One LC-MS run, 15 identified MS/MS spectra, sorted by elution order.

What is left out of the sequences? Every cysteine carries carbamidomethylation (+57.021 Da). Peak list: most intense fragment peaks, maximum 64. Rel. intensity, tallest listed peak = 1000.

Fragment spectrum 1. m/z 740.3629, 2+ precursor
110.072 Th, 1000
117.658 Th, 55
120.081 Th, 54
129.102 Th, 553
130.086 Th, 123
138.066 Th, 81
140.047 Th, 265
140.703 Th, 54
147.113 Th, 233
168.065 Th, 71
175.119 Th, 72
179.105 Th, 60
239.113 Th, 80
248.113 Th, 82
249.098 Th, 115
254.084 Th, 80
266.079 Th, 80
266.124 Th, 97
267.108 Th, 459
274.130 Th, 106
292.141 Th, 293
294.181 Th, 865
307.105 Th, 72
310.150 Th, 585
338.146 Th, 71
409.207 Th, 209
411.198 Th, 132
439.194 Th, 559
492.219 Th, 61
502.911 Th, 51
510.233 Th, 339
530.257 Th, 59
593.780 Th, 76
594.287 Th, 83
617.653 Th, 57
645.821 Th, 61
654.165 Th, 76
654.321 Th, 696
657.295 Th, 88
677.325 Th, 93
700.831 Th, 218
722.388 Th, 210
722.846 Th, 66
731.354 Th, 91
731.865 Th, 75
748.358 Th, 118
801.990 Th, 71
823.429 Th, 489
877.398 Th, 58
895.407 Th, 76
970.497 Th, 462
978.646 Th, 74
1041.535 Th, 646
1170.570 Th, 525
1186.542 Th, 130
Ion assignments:
- H immonium, 110.072
- F immonium, 120.081
- y1-H2O, 129.102
- y1-NH3, 130.086
- y1, 147.113
- int. TH, 239.113
- int. HE-H2O, 249.098
- int. HE, 267.108
- b3-H2O, 292.141
- y2, 294.181
- b3, 310.150
- int. HEA, 338.146
- y3, 409.207
- a4, 411.198
- b4, 439.194
- b5-H2O, 492.219
- b5, 510.233
- b12(2+), 593.780
- y12(2+), 654.321
- b6, 657.295
- y7, 722.388
- prec-H2O(2+), 731.354
- y8, 823.429
- y9, 970.497
- y10, 1041.535
- y11, 1170.570
- b12, 1186.542
Proposed peptide: ATHEAFTGGAKDFK [firm, 99%]
PTMs: none
Theoretical neutral mass: 1478.7154 Da
Bonds covered: 9 of 13
Observed mass: 1478.711 Da

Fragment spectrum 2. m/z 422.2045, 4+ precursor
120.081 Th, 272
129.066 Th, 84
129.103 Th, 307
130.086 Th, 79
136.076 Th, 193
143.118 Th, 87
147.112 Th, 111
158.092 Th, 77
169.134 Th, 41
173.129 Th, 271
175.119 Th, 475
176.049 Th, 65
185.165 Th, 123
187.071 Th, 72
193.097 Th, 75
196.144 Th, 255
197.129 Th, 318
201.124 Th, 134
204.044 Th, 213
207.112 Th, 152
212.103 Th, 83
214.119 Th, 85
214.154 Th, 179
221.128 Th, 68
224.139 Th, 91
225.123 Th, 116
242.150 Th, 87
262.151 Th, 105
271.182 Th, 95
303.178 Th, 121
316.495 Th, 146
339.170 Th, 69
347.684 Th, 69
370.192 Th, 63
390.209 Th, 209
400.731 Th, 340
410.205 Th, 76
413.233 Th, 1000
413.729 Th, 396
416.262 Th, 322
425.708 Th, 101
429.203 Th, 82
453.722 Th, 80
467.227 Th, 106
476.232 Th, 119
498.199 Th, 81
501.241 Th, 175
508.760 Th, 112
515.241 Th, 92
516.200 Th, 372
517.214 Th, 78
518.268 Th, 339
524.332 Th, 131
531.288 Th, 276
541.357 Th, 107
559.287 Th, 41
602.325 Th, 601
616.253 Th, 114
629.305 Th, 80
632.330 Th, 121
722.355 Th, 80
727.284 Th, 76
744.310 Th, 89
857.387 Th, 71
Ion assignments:
- y1-H2O, 129.103
- y1-NH3, 130.086
- y1, 147.112
- y7(2+), 429.203
- b4-H2O, 498.199
- b4, 516.200
- y5, 616.253
- y6-NH3, 727.284
- y6, 744.310
- y7, 857.387
Proposed peptide: ERDDITVIQGDCHK [good, 90%]
PTMs: only the fixed ones
Theoretical neutral mass: 1684.7839 Da
Bonds covered: 5 of 13
Observed mass: 1684.789 Da

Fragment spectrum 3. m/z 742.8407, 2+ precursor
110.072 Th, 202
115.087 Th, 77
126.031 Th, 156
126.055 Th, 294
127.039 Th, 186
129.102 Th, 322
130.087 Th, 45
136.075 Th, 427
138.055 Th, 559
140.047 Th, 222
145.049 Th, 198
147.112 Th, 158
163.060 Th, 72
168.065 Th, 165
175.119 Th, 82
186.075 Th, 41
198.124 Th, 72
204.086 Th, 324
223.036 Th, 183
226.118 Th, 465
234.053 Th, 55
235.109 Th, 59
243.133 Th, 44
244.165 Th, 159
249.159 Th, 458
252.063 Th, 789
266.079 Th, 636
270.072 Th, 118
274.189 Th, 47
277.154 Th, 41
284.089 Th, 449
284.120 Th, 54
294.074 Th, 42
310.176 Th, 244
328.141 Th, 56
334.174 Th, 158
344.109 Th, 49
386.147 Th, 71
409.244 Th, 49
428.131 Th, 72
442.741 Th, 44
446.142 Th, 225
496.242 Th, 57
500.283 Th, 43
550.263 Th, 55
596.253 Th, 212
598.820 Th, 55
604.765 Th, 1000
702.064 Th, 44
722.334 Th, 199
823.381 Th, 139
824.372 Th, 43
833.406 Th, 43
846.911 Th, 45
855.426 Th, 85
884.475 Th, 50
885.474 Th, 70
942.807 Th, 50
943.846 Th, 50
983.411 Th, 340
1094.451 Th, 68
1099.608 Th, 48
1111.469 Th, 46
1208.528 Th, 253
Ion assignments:
- y1-H2O, 129.102
- y1-NH3, 130.087
- Y immonium, 136.075
- y1, 147.112
- a2, 249.159
- b2, 277.154
- y2, 310.176
- int. PQC, 386.147
- y4, 496.242
- y10-NH3(2+), 596.253
- y10(2+), 604.765
- y6, 722.334
- y7, 823.381
- y8, 983.411
- y9-NH3, 1094.451
- y9, 1111.469
- y10, 1208.528
Proposed peptide: YIPQCTPEGEYK [firm, 99%]
PTMs: only the fixed ones
Theoretical neutral mass: 1483.6653 Da
Bonds covered: 8 of 11
Observed mass: 1483.667 Da

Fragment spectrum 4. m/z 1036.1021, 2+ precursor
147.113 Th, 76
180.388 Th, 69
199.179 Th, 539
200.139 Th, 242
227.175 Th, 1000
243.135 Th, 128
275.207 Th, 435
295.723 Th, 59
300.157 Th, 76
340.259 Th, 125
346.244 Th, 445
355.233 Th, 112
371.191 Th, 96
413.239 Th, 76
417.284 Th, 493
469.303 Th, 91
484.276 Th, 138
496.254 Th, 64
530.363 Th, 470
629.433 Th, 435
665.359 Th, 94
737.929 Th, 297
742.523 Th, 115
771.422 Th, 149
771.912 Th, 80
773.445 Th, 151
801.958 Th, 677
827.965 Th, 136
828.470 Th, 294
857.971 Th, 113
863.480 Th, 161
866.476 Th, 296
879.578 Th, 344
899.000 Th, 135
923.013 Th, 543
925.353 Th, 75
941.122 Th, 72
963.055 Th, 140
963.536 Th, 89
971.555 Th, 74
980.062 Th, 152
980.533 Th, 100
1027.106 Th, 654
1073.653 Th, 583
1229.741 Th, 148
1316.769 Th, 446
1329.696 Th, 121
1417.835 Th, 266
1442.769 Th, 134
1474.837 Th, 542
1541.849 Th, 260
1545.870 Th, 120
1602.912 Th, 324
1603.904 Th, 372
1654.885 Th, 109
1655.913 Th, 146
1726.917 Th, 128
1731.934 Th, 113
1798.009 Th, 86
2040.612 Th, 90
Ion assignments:
- y1, 147.113
- a2, 199.179
- int. AK, 200.139
- b2, 227.175
- int. LE, 243.135
- y2, 275.207
- int. LEG, 300.157
- b3, 340.259
- y3, 346.244
- int. VLAA, 355.233
- int. LEGA, 371.191
- int. LLEG, 413.239
- y4, 417.284
- b4, 469.303
- y5, 530.363
- y6, 629.433
- b14(2+), 665.359
- y15(2+), 737.929
- y7, 742.523
- b16(2+), 771.422
- y16(2+), 773.445
- y17(2+), 801.958
- b17(2+), 827.965
- y18-NH3(2+), 857.971
- b18(2+), 863.480
- y18(2+), 866.476
- y8, 879.578
- b19(2+), 899.000
- y19(2+), 923.013
- b20(2+), 963.055
- b11-H2O, 980.533
- prec-H2O(2+), 1027.106
- y10, 1073.653
- y12, 1229.741
- y13, 1316.769
- b14, 1329.696
- y14, 1417.835
- b15, 1442.769
- y15, 1474.837
- b16, 1541.849
- y16, 1545.870
- y17, 1602.912
- y17 iso1, 1603.904
- y18, 1731.934
Proposed peptide: ILLEGAGTSGVGHHIVLAAKK [firm, 99%]
PTMs: none
Theoretical neutral mass: 2070.1950 Da
Bonds covered: 17 of 20
Observed mass: 2070.190 Da

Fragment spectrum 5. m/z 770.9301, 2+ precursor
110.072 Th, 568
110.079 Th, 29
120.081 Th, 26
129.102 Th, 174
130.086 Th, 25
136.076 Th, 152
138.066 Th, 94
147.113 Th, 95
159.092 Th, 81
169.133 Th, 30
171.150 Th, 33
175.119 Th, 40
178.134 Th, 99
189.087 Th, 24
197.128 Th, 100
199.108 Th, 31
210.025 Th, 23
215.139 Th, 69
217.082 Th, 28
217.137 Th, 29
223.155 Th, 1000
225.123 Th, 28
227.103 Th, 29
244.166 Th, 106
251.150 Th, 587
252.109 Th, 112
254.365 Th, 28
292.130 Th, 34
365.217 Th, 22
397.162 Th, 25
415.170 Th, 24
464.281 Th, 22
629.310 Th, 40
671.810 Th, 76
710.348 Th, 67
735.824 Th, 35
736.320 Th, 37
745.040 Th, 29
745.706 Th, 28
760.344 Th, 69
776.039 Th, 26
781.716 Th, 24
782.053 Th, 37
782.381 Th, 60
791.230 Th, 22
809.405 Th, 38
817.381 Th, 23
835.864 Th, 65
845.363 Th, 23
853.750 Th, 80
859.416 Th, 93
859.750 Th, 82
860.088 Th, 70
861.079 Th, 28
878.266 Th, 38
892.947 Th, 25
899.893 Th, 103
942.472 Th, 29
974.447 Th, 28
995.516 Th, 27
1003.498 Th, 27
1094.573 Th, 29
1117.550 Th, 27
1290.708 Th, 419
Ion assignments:
- H immonium, 110.072
- y1-H2O, 129.102
- y1-NH3, 130.086
- Y immonium, 136.076
- y1, 147.113
- int. PV-CO, 169.133
- int. PV, 197.128
- a2, 223.155
- b2, 251.150
- y7, 710.348
- y10, 995.516
- y11, 1094.573
- y13, 1290.708
Proposed peptide: HIPVVSVVGYTNAGK [good, 90%]
PTMs: none
Theoretical neutral mass: 1539.8409 Da
Bonds covered: 5 of 14
Observed mass: 1539.846 Da

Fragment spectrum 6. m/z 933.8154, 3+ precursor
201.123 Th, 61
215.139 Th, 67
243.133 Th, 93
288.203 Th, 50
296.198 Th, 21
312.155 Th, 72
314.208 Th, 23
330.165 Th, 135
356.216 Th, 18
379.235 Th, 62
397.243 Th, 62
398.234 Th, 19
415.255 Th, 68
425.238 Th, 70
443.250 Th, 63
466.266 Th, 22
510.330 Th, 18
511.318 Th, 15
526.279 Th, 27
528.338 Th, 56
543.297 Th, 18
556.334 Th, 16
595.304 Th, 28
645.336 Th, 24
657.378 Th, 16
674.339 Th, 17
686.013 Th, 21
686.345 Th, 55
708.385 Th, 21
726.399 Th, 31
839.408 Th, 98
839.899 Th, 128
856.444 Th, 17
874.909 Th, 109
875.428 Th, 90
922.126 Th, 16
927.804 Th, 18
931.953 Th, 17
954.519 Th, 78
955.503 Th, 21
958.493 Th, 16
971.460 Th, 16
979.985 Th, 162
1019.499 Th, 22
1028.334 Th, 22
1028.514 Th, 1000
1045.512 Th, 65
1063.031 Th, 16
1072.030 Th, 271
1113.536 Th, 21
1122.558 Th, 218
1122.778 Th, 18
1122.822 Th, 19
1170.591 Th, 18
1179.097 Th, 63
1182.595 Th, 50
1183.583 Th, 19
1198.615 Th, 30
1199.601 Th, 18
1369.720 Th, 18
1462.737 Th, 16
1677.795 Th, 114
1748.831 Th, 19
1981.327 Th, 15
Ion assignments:
- int. SL, 201.123
- a2, 215.139
- b2, 243.133
- y2, 288.203
- int. SLL-H2O, 296.198
- b3-H2O, 312.155
- int. SLL, 314.208
- b3, 330.165
- int. PPIA, 379.235
- a4, 415.255
- b4-H2O, 425.238
- b4, 443.250
- int. PIAPS, 466.266
- a5, 528.338
- b5, 556.334
- b6, 657.378
- b7-H2O, 726.399
- y15(2+), 839.408
- prec-H2O(3+), 927.804
- y8, 958.493
- y18(2+), 979.985
- y19-H2O(2+), 1019.499
- y19(2+), 1028.514
- y20-H2O(2+), 1063.031
- y20(2+), 1072.030
- y21(2+), 1122.558
- y22-NH3(2+), 1170.591
- y22(2+), 1179.097
- y10, 1182.595
- b23-NH3(2+), 1183.583
- y15, 1677.795
- y16, 1748.831
Proposed peptide: LESLLTSPPIAPSSSHHSANVQEELR [firm, 99%]
PTMs: none
Theoretical neutral mass: 2798.4199 Da
Bonds covered: 12 of 25
Observed mass: 2798.424 Da

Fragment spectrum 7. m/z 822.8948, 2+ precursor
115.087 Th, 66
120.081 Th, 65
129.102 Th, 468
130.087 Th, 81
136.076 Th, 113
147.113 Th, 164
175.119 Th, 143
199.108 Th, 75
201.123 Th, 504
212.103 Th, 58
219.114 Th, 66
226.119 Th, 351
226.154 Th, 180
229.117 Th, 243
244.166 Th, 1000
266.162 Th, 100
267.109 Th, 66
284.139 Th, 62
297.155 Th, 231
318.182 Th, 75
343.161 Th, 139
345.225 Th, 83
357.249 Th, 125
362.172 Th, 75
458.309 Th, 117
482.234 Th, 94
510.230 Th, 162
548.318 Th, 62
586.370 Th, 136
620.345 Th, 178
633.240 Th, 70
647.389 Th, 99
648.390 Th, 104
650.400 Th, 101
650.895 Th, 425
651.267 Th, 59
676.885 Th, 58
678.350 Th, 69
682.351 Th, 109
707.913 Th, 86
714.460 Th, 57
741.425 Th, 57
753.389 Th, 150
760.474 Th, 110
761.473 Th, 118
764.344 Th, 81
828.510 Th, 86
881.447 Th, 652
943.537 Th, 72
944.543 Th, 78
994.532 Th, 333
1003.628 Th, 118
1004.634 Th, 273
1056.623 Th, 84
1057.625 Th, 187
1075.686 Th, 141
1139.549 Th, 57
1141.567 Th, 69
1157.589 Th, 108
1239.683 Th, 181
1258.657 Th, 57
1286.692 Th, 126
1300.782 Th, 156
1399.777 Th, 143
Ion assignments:
- Y immonium, 136.076
- y1, 175.119
- b6, 651.267
- y13(2+), 678.350
- y6, 682.351
- y7, 753.389
- b7, 764.344
- y9, 881.447
- y10, 994.532
- y11, 1157.589
Proposed peptide: SSDPTYLGAASSAVYR [firm, 99%]
PTMs: none
Theoretical neutral mass: 1643.7791 Da
Bonds covered: 7 of 15
Observed mass: 1643.775 Da

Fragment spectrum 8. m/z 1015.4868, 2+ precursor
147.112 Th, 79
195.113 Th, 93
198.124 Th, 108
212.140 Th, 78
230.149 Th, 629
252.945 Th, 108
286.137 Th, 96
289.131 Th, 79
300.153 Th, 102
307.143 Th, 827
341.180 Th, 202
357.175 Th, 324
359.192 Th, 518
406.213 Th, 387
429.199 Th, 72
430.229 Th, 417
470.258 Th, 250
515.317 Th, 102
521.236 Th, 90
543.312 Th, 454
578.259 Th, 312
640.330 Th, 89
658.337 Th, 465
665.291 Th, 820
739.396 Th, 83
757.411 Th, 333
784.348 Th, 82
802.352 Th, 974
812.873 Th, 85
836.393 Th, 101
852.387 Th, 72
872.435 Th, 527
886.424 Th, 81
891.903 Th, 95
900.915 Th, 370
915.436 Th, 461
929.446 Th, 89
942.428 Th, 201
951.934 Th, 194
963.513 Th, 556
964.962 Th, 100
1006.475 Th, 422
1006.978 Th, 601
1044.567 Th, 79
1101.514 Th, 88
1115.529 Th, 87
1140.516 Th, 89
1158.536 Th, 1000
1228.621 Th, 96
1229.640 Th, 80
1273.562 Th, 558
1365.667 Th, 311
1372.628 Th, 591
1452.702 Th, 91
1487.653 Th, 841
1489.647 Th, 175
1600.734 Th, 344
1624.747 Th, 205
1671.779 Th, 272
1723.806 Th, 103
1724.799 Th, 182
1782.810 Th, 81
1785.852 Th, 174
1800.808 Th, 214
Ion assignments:
- y1, 147.112
- b2-H2O, 212.140
- b2, 230.149
- y2-H2O, 289.131
- int. ALD, 300.153
- y2, 307.143
- b3-H2O, 341.180
- b3, 359.192
- y3, 406.213
- int. EALD, 429.199
- b4, 430.229
- a5, 515.317
- y4, 521.236
- b5, 543.312
- y5, 578.259
- b6-H2O, 640.330
- b6, 658.337
- y6, 665.291
- b7-H2O, 739.396
- b7, 757.411
- y7-H2O, 784.348
- y7, 802.352
- b15(2+), 812.873
- y15(2+), 836.393
- b8, 872.435
- y16-H2O(2+), 891.903
- y16(2+), 900.915
- y8, 915.436
- b9, 929.446
- b17(2+), 942.428
- y17(2+), 964.962
- prec-H2O(2+), 1006.475
- prec-NH3(2+), 1006.978
- y9, 1101.514
- b10, 1115.529
- y10-H2O, 1140.516
- y10, 1158.536
- b11, 1228.621
- y11, 1273.562
- b12, 1365.667
- y12, 1372.628
- b13, 1452.702
- y13, 1487.653
- y14, 1600.734
- b15, 1624.747
- y15, 1671.779
- b16, 1723.806
- b16 iso1, 1724.799
- y16-H2O, 1782.810
- y16, 1800.808
Proposed peptide: TKEALDVDGWLHSGDVCK [firm, 99%]
PTMs: only the fixed ones
Theoretical neutral mass: 2028.9575 Da
Bonds covered: 17 of 17
Observed mass: 2028.959 Da

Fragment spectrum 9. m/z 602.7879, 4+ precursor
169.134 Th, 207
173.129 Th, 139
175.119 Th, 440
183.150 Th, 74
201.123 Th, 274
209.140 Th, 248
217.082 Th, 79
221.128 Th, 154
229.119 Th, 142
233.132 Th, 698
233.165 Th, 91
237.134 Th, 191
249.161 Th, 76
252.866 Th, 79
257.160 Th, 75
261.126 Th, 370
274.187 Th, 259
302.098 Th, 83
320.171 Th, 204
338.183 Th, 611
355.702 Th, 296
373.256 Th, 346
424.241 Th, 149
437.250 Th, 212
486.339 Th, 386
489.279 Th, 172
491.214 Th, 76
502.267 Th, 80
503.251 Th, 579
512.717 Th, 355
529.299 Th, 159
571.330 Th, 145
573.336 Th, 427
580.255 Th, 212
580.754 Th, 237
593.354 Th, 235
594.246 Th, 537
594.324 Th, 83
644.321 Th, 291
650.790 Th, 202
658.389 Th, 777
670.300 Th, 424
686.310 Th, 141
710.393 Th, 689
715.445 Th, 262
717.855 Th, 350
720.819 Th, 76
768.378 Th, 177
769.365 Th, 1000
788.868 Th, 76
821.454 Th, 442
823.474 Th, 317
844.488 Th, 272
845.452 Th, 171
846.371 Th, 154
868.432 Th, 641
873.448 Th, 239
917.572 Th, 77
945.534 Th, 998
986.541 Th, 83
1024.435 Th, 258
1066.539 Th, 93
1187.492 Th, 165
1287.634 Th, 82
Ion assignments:
- y1, 175.119
- y2-NH3, 257.160
- y2, 274.187
- y3, 373.256
- y4, 486.339
- b8(2+), 512.717
- b9(2+), 594.246
- b10(2+), 650.790
- y6, 658.389
- b11(2+), 686.310
- b12-H2O(2+), 720.819
- y7, 821.454
- b8, 1024.435
- b9, 1187.492
Proposed peptide: AFHHWTEDYLASEYGDLVVR [firm, 99%]
PTMs: none
Theoretical neutral mass: 2407.1233 Da
Bonds covered: 10 of 19
Observed mass: 2407.122 Da

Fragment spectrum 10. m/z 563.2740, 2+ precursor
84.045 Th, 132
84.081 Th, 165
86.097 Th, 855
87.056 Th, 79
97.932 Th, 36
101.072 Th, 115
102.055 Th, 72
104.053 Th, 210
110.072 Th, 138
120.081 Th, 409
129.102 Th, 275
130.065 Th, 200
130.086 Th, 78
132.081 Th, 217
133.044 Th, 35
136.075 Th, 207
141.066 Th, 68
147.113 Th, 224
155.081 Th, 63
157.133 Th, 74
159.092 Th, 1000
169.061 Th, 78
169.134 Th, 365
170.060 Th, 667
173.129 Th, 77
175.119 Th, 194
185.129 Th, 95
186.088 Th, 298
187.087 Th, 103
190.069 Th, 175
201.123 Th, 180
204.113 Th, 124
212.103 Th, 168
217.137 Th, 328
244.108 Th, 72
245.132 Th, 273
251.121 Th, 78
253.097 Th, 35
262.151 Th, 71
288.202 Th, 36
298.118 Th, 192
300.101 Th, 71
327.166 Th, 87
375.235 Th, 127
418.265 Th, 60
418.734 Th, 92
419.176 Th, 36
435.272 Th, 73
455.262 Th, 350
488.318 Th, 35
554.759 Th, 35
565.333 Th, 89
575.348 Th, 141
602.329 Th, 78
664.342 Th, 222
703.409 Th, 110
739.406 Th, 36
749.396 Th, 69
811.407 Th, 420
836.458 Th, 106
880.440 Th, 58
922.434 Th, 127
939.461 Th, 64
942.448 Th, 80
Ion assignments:
- Q-NH3 immonium, 84.045
- K-NH3 immonium, 84.081
- L/I immonium, 86.097
- Q immonium, 101.072
- M immonium, 104.053
- F immonium, 120.081
- y1-H2O, 129.102
- y1-NH3, 130.086
- y1, 147.113
- W immonium, 159.092
- y4-NH3(2+), 201.123
- b2-NH3, 298.118
- y4, 418.265
- prec-NH3(2+), 554.759
- y5, 565.333
- y7, 811.407
- y8-NH3, 922.434
- y8, 939.461
Proposed peptide: WQDMFSALK [firm, 99%]
PTMs: none
Theoretical neutral mass: 1124.5325 Da
Bonds covered: 5 of 8
Observed mass: 1124.533 Da

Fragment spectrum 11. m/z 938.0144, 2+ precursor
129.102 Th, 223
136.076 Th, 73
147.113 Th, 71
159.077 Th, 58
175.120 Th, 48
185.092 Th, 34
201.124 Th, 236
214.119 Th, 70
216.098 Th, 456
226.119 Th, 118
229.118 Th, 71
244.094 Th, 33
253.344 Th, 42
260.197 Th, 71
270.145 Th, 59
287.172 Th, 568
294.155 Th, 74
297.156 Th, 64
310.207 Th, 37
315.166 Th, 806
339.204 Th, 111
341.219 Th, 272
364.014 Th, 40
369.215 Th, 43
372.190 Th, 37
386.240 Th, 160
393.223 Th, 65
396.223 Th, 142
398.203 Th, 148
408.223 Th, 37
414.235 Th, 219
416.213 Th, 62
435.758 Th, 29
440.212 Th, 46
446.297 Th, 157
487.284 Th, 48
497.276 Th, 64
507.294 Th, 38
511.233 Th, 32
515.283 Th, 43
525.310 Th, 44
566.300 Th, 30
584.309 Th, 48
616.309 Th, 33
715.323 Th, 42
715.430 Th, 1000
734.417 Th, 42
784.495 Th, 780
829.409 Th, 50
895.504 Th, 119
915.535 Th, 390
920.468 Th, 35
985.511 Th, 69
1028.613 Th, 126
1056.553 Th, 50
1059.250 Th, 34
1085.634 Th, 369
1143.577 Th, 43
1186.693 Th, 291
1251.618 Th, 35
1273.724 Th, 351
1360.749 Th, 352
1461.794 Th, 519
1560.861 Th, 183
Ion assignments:
- y1-H2O, 129.102
- y1, 147.113
- b2, 159.077
- int. VT, 201.124
- int. GGV, 214.119
- b3, 216.098
- int. PQ, 226.119
- y2, 260.197
- a4, 287.172
- b4-H2O, 297.156
- b4, 315.166
- int. PQL, 339.204
- a5, 386.240
- b5-H2O, 396.223
- b5, 414.235
- y4, 446.297
- a6, 487.284
- b6-H2O, 497.276
- b6, 515.283
- b7-H2O, 584.309
- y7, 784.495
- b10-H2O, 829.409
- y8, 915.535
- y9, 1028.613
- y10, 1085.634
- y11, 1186.693
- y12, 1273.724
- y13, 1360.749
- y14, 1461.794
- y15, 1560.861
Proposed peptide: TGGVVTSSTGIMPQLSVIK [firm, 99%]
PTMs: none
Theoretical neutral mass: 1874.0183 Da
Bonds covered: 14 of 18
Observed mass: 1874.014 Da

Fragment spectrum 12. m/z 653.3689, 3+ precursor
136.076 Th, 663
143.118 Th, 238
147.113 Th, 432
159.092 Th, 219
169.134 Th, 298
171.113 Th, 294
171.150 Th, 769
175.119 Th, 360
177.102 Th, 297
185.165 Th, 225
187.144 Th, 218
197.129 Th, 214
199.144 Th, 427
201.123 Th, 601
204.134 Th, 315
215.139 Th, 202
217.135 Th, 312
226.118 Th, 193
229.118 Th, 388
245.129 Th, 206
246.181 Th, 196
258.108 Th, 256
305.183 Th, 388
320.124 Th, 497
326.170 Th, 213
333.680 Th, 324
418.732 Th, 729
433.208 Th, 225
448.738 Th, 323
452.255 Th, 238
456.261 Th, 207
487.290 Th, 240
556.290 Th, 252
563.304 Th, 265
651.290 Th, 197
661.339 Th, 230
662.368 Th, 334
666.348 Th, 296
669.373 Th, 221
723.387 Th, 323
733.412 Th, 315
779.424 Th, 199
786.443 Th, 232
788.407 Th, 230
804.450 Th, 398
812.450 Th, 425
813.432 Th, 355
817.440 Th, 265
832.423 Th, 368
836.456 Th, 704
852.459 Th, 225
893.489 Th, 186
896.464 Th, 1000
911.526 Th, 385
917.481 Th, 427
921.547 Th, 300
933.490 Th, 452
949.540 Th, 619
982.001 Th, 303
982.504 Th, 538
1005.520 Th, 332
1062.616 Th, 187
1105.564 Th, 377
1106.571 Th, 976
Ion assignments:
- Y immonium, 136.076
- y1, 147.113
- W immonium, 159.092
- y2, 246.181
- b6(2+), 333.680
- b8(2+), 418.732
- y7(2+), 448.738
- int. PFYGW, 651.290
- b6, 666.348
- b7, 779.424
- y14(2+), 804.450
- b8, 836.456
- y7, 896.464
- a9, 921.547
- b9, 949.540
- b10, 1062.616
Proposed peptide: RGHIMAIGLIPFYGWVK [good, 90%]
PTMs: none
Theoretical neutral mass: 1957.0760 Da
Bonds covered: 8 of 16
Observed mass: 1957.085 Da
Probable co-eluting peptide: KSASIPVEVLEAAVTSEVK, 3+, precursor 653.03. Ions: b5 487.290, y5 563.304, y6 662.368, y7 733.412, b8 812.450, y9 933.490

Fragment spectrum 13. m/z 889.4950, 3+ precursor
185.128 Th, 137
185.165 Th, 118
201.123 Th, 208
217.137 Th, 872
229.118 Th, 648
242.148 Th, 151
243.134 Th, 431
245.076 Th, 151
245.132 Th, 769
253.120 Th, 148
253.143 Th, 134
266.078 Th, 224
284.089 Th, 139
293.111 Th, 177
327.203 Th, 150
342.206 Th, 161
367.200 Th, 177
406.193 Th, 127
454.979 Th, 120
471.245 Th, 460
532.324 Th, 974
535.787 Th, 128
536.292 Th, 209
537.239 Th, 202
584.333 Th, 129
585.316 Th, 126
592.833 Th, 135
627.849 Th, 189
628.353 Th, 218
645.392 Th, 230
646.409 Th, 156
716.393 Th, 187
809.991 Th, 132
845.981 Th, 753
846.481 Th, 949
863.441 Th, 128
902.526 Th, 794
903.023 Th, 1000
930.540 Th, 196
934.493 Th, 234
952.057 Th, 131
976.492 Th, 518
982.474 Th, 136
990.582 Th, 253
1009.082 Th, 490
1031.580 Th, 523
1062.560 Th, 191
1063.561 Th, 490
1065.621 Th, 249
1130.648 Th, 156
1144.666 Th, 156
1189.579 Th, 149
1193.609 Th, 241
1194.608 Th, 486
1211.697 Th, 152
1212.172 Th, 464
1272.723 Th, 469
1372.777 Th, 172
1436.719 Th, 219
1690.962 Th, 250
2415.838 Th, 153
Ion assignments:
- a2, 217.137
- int. IAG, 242.148
- b2, 245.132
- int. LNV, 327.203
- b4, 537.239
- y7, 716.393
- y16(2+), 845.981
- y16(2+) iso1, 846.481
- b7, 863.441
- y17(2+), 902.526
- y17(2+) iso1, 903.023
- y9, 930.540
- y18(2+), 952.057
- y19(2+), 1009.082
- y10, 1031.580
- y20(2+), 1065.621
- y11, 1144.666
- y12, 1272.723
- y16, 1690.962
Proposed peptide: IMYELNVLPLAHQITTIAGNVLSR [good, 90%]
PTMs: none
Theoretical neutral mass: 2665.4625 Da
Bonds covered: 11 of 23
Observed mass: 2665.463 Da

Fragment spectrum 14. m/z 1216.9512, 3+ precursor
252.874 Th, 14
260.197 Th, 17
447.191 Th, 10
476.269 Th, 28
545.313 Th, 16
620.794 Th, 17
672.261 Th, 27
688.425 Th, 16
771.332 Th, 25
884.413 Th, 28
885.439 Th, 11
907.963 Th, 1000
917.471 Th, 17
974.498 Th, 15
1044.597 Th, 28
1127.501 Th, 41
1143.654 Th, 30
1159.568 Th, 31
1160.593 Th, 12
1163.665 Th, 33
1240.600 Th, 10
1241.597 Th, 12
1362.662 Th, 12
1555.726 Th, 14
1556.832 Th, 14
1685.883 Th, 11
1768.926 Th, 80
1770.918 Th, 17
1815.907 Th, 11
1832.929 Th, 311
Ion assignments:
- y2, 260.197
- int. M[Oxidation]EGL, 447.191
- y4, 476.269
- y6, 688.425
- y16-H2O(2+), 907.963
- y9, 1044.597
- y10, 1143.654
- y14, 1556.832
- y15, 1685.883
- y16-CH4SO, 1768.926
- y16-NH3, 1815.907
- y16, 1832.929
Proposed peptide: M[Oxidation]QFLGYHLNIAEVGARM[Oxidation]EGLQDVIQDIVSEIK [good, 90%]
PTMs: oxidation on M1 and oxidation on M17
Theoretical neutral mass: 3647.8328 Da
Bonds covered: 8 of 31
Observed mass: 3647.832 Da

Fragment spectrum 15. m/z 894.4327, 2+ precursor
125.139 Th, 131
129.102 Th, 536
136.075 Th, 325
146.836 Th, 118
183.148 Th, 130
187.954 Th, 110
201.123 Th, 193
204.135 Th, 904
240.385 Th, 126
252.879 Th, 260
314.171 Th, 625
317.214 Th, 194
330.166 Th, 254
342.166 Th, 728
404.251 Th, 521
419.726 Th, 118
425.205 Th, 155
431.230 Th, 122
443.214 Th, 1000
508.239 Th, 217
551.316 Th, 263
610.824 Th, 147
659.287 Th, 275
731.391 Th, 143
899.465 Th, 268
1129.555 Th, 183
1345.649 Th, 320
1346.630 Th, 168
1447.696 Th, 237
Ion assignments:
- y1-H2O, 129.102
- int. SL, 201.123
- y2, 204.135
- a3, 314.171
- y3, 317.214
- int. DIT, 330.166
- b3, 342.166
- y4, 404.251
- b4-H2O, 425.205
- b4, 443.214
- y5, 551.316
- b6, 659.287
- y8, 899.465
- y12, 1345.649
Proposed peptide: [Acetyl]-ADITTDMVNSFFSLGK [firm, 99%]
PTMs: acetylation on the N-terminus
Theoretical neutral mass: 1786.8448 Da
Bonds covered: 8 of 15
Observed mass: 1786.851 Da

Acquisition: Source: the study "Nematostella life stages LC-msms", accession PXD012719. The analysed material came from Nematostella vectensis. The peptides come from proteins digested with trypsin. Spectra were acquired by HCD fragmentation; the instrument was Q Exactive.